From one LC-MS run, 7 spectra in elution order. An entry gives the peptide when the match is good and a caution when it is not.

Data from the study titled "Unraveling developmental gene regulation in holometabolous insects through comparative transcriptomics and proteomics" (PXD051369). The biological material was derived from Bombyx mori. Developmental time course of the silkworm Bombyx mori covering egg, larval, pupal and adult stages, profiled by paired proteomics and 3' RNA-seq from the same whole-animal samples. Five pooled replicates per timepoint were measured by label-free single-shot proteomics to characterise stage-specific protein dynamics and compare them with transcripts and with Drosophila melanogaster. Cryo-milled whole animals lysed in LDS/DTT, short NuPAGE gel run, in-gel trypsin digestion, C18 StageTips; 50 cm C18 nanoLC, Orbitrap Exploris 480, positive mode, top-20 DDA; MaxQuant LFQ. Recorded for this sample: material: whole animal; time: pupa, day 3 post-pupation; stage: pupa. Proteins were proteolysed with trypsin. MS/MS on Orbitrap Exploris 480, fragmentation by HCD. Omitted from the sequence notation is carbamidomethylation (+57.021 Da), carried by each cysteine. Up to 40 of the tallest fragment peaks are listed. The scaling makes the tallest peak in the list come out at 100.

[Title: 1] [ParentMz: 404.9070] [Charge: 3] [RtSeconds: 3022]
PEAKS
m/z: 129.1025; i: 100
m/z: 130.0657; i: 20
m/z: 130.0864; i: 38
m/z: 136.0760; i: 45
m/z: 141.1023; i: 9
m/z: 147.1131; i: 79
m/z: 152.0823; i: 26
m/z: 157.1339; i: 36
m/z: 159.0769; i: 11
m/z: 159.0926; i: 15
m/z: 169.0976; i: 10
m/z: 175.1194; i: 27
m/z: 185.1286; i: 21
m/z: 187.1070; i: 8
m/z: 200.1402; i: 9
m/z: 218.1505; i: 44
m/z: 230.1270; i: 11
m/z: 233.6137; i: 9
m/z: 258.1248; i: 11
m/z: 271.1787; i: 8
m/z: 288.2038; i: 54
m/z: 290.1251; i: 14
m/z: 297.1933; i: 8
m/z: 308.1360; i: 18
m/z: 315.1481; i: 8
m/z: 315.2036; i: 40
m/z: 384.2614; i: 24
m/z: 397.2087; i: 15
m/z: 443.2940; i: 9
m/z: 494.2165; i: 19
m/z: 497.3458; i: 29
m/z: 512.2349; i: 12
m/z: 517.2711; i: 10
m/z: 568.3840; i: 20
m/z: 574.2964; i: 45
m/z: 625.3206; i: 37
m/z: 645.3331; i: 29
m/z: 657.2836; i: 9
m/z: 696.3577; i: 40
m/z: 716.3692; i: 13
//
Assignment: KAALLAAGNDLR
Confidence: 99%
Protein: Vacuolar ATP synthase subunit D (692984, Q2F5J5)
Taxon: Bombyx mori
Order not fixed by the main ion series: K1-A2, N9-D10
Assignments:
175.1194,y(1) +R
288.2038,y(2) +L
517.2711,y(4) +ND
574.2964,y(5) +G
645.3331,y(6) +A
716.3692,y(7) +A
200.1402,b(2) +KA
271.1787,b(3) +A
384.2614,b(4) +L
497.3458,b(5) +L
568.3840,b(6) +A

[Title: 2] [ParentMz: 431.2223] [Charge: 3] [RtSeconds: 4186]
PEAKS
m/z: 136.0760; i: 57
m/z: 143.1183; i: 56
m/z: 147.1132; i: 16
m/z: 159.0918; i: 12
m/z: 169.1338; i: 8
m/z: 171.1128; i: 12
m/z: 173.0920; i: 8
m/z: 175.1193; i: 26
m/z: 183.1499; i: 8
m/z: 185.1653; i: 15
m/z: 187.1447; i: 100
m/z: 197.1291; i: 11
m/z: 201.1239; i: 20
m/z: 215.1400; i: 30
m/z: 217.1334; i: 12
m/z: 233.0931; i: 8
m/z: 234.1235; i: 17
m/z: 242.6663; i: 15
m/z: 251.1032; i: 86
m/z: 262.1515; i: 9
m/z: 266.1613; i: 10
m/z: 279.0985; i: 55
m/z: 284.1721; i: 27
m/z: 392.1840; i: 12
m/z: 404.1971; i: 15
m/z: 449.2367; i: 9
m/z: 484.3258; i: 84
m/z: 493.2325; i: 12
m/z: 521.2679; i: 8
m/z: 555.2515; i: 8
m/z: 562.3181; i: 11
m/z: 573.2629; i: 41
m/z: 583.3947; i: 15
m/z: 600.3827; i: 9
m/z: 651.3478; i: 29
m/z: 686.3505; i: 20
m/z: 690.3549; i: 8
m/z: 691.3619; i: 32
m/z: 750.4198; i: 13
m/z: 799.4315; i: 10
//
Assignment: TIYDIISSDHK
Confidence: 99%
Protein: PseI/NeuA/B-like domain-containing protein (101744099, A0A8R2AUF9)
Taxon: Bombyx mori
Order not fixed by the main ion series: T1-I2, Y3-D4, S7-D9
Assignments:
147.1132,y(1) +K
284.1721,y(2) +H
573.2629,y(5) +SSD
686.3505,y(6) +I
799.4315,y(7) +I
215.1400,b(2) +TI
493.2325,b(4) +YD
266.1613,y(2)-H2O
555.2515,y(5)-H2O
197.1291,b(2)-H2O
187.1447,a(2)
392.1840,internal IYD
136.0760,Y immonium

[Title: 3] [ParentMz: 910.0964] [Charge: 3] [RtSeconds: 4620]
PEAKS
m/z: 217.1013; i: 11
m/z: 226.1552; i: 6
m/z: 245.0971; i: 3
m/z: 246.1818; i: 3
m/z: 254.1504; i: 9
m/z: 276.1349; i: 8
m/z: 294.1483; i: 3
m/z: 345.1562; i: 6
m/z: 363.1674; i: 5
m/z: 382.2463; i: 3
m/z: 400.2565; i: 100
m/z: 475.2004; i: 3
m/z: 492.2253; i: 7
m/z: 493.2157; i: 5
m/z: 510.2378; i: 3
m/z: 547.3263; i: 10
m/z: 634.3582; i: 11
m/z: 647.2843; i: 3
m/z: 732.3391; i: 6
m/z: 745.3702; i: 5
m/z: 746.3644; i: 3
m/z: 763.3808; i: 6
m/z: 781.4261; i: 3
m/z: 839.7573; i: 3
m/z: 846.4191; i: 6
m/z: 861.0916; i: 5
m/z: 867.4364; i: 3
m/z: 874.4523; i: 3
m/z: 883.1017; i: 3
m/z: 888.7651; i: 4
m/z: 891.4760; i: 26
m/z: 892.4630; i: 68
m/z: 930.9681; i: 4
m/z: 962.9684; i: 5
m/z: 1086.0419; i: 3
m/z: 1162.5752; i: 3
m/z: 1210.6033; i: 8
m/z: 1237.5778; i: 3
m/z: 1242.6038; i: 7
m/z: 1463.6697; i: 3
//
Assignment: M(ox)PPTDFVPRPYTGPSYQQVEQM(ox)K
Confidence: 60%
Close rivals: anything else - 40%
Assignments:
294.1483,y(2) +M(ox)K
962.9684,y(16)^2+
1086.0419,y(18)^2+ +FV
1242.6038,y(21)^2+ +PTD
861.0916,y(22)^3+ +P
245.0971,b(2) +M(ox)P
930.9681,y(16)-CH4SO^2+
1210.6033,y(21)-CH4SO^2+
217.1013,a(2)
888.7651,p-CH4SO^3+

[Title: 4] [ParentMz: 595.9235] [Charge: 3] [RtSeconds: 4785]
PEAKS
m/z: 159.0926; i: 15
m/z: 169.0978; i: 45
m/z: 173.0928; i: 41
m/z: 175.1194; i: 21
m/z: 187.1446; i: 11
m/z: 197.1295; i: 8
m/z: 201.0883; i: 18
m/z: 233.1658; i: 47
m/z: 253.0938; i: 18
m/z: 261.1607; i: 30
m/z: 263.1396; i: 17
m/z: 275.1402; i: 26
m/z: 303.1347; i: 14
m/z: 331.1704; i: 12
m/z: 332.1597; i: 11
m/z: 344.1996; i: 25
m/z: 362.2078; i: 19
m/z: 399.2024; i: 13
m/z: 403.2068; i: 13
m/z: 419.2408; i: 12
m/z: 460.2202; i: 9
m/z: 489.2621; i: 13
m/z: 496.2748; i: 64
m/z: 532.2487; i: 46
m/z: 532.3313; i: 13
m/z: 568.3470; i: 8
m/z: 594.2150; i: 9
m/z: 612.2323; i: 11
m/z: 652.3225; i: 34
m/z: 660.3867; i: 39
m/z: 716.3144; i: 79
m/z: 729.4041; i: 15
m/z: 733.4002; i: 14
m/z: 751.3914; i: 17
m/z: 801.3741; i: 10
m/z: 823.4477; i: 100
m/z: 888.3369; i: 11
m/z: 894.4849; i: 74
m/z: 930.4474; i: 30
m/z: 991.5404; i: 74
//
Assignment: DHEETFEM(ox)VYQWR
Confidence: 90%
Protein: alpha-glucosidase (BmMal2, D8KY55)
Taxon: Bombyx mori
Order not fixed by the main ion series: D1-H2, E3-T5, F6-E7, Q11-W12
Assignments:
175.1194,y(1) +R
489.2621,y(3) +QW
652.3225,y(4) +Y
751.3914,y(5) +V
253.0938,b(2) +DH
612.2323,b(5) +EET
888.3369,b(7) +FE
594.2150,b(5)-H2O
159.0926,W immonium

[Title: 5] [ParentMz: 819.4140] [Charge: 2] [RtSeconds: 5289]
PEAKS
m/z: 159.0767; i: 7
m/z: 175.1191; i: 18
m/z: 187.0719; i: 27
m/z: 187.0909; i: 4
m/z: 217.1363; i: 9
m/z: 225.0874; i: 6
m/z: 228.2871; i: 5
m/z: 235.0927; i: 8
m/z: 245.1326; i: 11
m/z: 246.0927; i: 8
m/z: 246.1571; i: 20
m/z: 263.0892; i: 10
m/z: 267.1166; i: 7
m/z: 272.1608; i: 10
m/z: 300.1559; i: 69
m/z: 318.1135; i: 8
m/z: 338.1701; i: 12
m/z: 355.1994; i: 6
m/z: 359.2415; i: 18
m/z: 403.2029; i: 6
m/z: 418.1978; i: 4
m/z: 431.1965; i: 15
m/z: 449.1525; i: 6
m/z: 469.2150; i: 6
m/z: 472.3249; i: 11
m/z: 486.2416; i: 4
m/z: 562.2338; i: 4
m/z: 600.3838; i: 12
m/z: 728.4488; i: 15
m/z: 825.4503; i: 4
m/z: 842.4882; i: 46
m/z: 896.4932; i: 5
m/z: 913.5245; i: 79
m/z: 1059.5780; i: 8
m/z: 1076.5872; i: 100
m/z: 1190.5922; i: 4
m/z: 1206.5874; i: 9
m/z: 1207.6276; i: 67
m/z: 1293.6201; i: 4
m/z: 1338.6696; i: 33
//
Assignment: GEIMMYANQQLLAR
Confidence: 99%
Order not fixed by the main ion series: G1-E2
Assignments:
175.1191,y(1) +R
246.1571,y(2) +A
359.2415,y(3) +L
472.3249,y(4) +L
600.3838,y(5) +Q
728.4488,y(6) +Q
842.4882,y(7) +N
913.5245,y(8) +A
1076.5872,y(9) +Y
1207.6276,y(10) +M
1338.6696,y(11) +M
187.0719,b(2) +GE
300.1559,b(3) +I
431.1965,b(4) +M
562.2338,b(5) +M
896.4932,y(8)-NH3
1190.5922,y(10)-NH3
159.0767,a(2)
272.1608,a(3)
403.2029,a(4)
217.1363,internal IM-CO
235.0927,internal MM-CO
245.1326,internal IM
263.0892,internal MM

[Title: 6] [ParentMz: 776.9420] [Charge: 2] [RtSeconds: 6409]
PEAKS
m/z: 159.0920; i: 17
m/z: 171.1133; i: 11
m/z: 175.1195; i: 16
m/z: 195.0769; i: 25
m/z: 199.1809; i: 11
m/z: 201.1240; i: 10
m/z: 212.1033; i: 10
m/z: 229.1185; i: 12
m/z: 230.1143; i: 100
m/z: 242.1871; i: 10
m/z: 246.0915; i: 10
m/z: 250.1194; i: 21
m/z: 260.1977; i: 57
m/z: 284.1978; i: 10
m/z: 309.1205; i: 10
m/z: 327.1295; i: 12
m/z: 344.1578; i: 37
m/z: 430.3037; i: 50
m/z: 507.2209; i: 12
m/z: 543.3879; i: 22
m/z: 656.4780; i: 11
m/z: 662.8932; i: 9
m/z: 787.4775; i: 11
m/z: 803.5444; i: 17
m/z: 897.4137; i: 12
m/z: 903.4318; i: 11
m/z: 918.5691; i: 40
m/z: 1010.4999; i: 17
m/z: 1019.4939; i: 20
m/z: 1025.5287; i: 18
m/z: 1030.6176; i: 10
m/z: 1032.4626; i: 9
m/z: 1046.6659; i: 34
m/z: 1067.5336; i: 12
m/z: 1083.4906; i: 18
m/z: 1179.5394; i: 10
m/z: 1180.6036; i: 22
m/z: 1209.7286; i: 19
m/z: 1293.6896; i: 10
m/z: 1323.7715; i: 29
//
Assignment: TQNYKDFLIGLLK
Confidence: 99%
Protein: Glycine N-methyltransferase (101738705, A0A8R2M244)
Taxon: Bombyx mori
Order not fixed by the main ion series: T1-Q2, L12-K13
Assignments:
260.1977,y(2) +LK
430.3037,y(4) +GL
543.3879,y(5) +I
656.4780,y(6) +L
803.5444,y(7) +F
918.5691,y(8) +D
1046.6659,y(9) +K
1209.7286,y(10) +Y
1323.7715,y(11) +N
230.1143,b(2) +TQ
344.1578,b(3) +N
507.2209,b(4) +Y
897.4137,b(7) +KDF
1010.4999,b(8) +L
1180.6036,b(10) +IG
1293.6896,b(11) +L
242.1871,y(2)-H2O
212.1033,b(2)-H2O
327.1295,b(3)-NH3
171.1133,internal IG
284.1978,internal LIG

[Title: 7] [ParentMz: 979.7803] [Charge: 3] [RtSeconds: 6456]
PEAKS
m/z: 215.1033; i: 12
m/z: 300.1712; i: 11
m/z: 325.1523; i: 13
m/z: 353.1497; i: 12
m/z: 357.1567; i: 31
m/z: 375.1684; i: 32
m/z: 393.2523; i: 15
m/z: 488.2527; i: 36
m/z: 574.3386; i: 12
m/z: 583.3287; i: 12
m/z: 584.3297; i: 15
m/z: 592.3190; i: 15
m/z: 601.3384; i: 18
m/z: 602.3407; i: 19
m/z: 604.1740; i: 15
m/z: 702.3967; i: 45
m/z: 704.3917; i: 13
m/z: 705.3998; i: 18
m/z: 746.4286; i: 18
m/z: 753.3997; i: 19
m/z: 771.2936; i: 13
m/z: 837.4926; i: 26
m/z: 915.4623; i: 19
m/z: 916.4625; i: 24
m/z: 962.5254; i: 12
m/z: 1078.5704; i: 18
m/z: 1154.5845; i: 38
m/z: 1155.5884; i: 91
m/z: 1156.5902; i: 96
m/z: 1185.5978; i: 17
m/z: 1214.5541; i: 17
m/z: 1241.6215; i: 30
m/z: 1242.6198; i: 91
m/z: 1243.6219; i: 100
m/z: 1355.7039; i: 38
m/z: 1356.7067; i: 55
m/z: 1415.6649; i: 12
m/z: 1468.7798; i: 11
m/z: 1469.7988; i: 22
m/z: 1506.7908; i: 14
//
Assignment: VDVDECEDIASEYNINSM(ox)PTFVFVK
Confidence: 60%
Close rivals: anything else - 40%
Assignments:
393.2523,y(3) +FVK
837.4926,y(7)
1185.5978,y(10) +NSM(ox)
215.1033,b(2) +VD